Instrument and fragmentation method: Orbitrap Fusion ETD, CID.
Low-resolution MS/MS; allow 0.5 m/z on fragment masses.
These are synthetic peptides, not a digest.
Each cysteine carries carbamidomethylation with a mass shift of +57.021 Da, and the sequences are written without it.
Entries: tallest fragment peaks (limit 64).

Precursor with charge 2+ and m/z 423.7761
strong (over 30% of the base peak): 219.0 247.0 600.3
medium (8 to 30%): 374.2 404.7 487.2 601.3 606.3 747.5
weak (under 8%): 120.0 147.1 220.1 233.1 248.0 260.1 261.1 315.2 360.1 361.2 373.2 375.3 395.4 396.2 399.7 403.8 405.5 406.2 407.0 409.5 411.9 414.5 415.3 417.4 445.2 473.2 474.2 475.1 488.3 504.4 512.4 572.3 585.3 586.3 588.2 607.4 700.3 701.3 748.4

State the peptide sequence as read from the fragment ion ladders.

The precursor at m/z 423.7761, charge 2+, has a neutral mass of 845.538 Da.

y-ion ladder, read starting at the C-terminus, from H2O plus a proton (19.018):
y 374.2: +355.2 = a gap, not read here
y 487.2: +113.0 = L/I
y 600.3: +113.1 = L/I
y 747.5: +147.2 = F
Taking the last y ion from MH+ leaves 99.0 = V

b fragments, read from the N-terminus, starting with one proton (1.007):
b2 247.0: +246.0 = perhaps D + M, or F + V, or M(+15.99) + V (order unknown)
b3 360.1: +113.1 = L/I
b4 473.2: +113.1 = L/I
b5 572.3: +99.1 = V
b6 700.3: +128.0 = K/Q
MH+ less water exceeds the last b ion by 128.2, corresponding to K/Q

VFLIVQK matches; calculated mass 845.537 Da. Note that the steps do not separate L from I or K from Q.

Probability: 98%
Peak identities: 600.3 is y(5)+; 219.0 is a(2)+; 247.0 is b(2)+; 601.3 is y(5)+ isotope; 487.2 is y(4)+; 374.2 is y(3)+; 747.5 is y(6)+; 360.1 is b(3)+; 473.2 is b(4)+; 700.3 is b(6)+; 748.4 is y(6)+ isotope; 488.3 is y(4)+ isotope; 572.3 is b(5)+; 701.3 is b(6)+ isotope; 474.2 is b(4)+ isotope; 361.2 is b(3)+ isotope; 375.3 is y(3)+ isotope